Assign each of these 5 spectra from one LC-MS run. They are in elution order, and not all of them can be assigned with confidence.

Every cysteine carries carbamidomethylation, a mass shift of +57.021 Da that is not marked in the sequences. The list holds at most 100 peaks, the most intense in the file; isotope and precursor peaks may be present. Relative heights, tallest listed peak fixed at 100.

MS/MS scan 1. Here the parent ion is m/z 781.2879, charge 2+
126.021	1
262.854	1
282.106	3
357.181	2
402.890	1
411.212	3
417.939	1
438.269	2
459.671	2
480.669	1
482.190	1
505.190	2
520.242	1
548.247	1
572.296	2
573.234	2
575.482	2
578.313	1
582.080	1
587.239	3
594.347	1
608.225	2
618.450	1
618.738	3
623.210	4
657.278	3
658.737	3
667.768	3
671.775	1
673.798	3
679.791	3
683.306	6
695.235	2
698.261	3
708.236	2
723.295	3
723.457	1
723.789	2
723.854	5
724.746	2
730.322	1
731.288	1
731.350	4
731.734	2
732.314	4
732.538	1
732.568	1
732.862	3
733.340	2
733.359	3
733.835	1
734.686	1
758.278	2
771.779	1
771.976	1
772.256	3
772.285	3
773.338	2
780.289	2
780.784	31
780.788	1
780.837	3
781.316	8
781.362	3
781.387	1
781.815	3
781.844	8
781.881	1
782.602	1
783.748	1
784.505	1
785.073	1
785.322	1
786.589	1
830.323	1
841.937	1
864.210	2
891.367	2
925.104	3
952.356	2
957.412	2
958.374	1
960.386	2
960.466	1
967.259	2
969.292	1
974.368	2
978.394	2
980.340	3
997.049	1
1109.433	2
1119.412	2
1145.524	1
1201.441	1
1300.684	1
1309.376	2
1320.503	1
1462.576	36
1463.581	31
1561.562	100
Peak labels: 573.23 b6-98 | 708.24 b11^2+ | 724.75 y11^2+ | 772.29 p-18^2+ | 891.37 y6 | 960.39 y7-18 | 978.39 y7 | 1109.43 y8 | 1561.56 p
Ranked matches:
* LDGS[Phospho]MSY[Phospho]SEREK 0.80
* LDGS[Phospho]MSYS[Phospho]EREK 0.10
Protein: Lymphoid-specific helicase (HELLS, Q9NRZ9) | Position in protein: 645-656

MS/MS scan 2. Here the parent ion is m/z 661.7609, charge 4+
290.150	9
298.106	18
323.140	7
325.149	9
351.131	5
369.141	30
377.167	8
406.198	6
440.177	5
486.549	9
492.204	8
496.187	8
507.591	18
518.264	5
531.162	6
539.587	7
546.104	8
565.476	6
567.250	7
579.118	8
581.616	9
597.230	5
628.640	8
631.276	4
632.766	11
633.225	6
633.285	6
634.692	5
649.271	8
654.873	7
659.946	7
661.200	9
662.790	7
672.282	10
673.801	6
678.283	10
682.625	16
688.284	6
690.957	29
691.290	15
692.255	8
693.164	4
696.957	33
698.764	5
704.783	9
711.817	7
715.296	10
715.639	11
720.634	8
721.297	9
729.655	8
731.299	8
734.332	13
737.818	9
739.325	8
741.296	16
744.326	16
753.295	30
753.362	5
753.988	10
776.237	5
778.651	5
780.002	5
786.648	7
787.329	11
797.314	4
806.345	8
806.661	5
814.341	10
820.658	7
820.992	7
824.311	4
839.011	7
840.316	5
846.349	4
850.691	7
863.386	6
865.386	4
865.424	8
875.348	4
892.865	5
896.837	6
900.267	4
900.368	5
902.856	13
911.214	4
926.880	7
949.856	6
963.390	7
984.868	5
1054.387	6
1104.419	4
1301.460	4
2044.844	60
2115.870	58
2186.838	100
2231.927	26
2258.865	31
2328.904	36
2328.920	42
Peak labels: 290.15 y2 | 298.11 b3-18 | 369.14 b4-18 | 440.18 b5-18 | 518.26 y4 | 633.29 y5 | 731.30 y12^2+ | 734.33 y6 | 753.30 y20^3+ | 824.31 b9 | 839.01 y23^3+ | 846.35 y14^2+ | 863.39 y7 | 1054.39 b11 | 2186.84 y19 | 2328.90 y21
Ranked matches:
* EGEAAGGDHETES[Phospho]TSDKETDIDDR 0.40
* EGEAAGGDHETESTS[Phospho]DKETDIDDR 0.30
* EGEAAGGDHETEST[Phospho]SDKETDIDDR 0.20
* EGEAAGGDHET[Phospho]ESTSDKETDIDDR 0.10
Protein: Phosphatidate cytidylyltransferase 1 (CDS1, Q92903) | Position in protein: 23-46

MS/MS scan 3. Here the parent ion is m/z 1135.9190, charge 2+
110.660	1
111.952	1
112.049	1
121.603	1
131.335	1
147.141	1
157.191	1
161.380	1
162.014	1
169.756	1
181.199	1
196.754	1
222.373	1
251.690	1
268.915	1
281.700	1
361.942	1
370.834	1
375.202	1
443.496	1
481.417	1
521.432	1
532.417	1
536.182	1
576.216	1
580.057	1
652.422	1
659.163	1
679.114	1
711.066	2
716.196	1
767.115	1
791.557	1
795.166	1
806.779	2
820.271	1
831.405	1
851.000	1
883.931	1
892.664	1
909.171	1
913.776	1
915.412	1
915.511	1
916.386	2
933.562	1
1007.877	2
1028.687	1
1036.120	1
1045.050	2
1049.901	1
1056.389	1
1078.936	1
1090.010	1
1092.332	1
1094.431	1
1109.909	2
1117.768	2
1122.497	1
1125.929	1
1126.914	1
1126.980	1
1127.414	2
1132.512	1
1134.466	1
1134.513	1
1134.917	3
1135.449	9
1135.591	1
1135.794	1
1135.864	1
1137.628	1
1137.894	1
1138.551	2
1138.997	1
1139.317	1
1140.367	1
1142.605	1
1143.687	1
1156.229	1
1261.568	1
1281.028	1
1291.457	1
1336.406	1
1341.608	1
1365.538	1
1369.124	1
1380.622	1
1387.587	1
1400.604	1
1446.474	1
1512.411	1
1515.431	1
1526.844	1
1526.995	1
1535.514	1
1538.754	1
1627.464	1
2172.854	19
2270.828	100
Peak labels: 1126.91 p-18^2+ | 1127.41 p-18^2+ 13C | 1132.51 y9 | 1139.32 b9 | 1261.57 y10 | 1512.41 b12 | 1627.46 b13 | 2270.83 p
Ranked matches:
* KTSS[Phospho]DDES[Phospho]EEDEDDLLQR 0.15
* KTS[Phospho]SDDES[Phospho]EEDEDDLLQR 0.15
* KT[Phospho]SSDDES[Phospho]EEDEDDLLQR 0.10
* KTS[Phospho]S[Phospho]DDESEEDEDDLLQR 0.10
* other 0.50

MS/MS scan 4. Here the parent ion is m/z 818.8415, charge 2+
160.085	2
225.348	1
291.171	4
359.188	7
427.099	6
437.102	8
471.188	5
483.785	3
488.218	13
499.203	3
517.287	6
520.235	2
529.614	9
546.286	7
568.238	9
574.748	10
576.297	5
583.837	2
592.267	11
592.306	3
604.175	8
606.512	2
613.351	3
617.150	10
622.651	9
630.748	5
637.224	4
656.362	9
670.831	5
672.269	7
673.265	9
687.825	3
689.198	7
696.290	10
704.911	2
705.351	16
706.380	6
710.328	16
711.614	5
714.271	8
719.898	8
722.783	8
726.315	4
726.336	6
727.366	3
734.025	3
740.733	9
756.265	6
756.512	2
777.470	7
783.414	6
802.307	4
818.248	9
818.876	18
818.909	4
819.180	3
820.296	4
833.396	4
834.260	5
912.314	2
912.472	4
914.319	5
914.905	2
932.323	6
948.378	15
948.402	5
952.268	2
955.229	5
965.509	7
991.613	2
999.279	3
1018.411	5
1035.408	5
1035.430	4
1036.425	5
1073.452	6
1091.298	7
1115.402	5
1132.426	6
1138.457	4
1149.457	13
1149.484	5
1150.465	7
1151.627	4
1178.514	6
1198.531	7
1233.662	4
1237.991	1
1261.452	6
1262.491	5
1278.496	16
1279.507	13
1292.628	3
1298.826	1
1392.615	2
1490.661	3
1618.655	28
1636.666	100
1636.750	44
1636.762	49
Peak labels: 471.19 b4-17 | 488.22 b4 | 592.27 y5 | 630.75 y10-18^2+ | 672.27 b6-17 | 696.29 y11^2+ | 705.35 y6 | 914.32 b7-18 | 932.32 b7 | 948.38 y7 | 1035.41 y8 | 1115.40 b9-17 | 1132.43 b9 | 1149.46 y9 | 1150.47 y9 13C | 1261.45 y10-17 | 1278.50 y10 | 1279.51 y10 13C | 1636.67 p
Ranked matches:
* NMIENSY[Phospho]LSDNTR 0.99
Mass error: +5.2 ppm | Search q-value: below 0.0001 | Protein: Rho GTPase-activating protein 5 (ARHGAP5, Q13017) | Position in protein: 943-955

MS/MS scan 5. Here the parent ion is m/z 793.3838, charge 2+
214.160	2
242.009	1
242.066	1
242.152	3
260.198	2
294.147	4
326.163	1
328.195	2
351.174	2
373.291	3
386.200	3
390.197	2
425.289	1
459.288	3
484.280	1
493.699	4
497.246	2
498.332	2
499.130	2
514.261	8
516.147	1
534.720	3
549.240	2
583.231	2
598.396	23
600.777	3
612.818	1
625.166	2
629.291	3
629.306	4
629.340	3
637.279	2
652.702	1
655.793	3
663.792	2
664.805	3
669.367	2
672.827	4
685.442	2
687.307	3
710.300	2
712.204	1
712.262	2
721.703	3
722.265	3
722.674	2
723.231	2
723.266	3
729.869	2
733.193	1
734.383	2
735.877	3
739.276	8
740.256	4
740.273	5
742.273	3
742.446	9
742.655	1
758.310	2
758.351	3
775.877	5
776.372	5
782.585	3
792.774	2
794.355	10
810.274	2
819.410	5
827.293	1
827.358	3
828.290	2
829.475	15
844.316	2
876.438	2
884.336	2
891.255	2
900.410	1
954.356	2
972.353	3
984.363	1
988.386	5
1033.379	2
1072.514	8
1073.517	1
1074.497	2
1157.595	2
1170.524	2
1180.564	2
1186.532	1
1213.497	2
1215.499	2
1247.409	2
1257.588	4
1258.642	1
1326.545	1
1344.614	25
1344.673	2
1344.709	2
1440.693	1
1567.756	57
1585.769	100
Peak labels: 242.15 b2 | 260.20 y2 | 386.20 b4 | 514.26 b5 | 516.15 internal-SGQY[Phospho] | 598.40 y5 | 600.78 y10^2+ | 629.29 y11^2+ | 739.28 b6-18 | 740.26 b6-17 | 740.27 b6-18 13C | 742.45 y7 | 827.29 b7-17 | 829.48 y8 | 844.32 b7 | 884.34 b8-17 | 988.39 b9 | 1072.51 y9 | 1073.52 y9 13C | 1213.50 b11 | 1257.59 y11 | 1344.61 y12 | 1440.69 y13-17 | 1585.77 p
Ranked matches:
* QISGQY[Phospho]SGSPQLLK 0.99
Mass error: -1.2 ppm | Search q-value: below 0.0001 | Protein: Dedicator of cytokinesis protein 7 (DOCK7, Q96N67) | Position in protein: 22-35

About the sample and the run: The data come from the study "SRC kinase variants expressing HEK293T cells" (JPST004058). Biological source: Homo sapiens. Sample conditions: strain: HEK293T; material: cell lysate; extract: TiO2 phosphopeptide enrichment. Digestion of the proteins employed trypsin.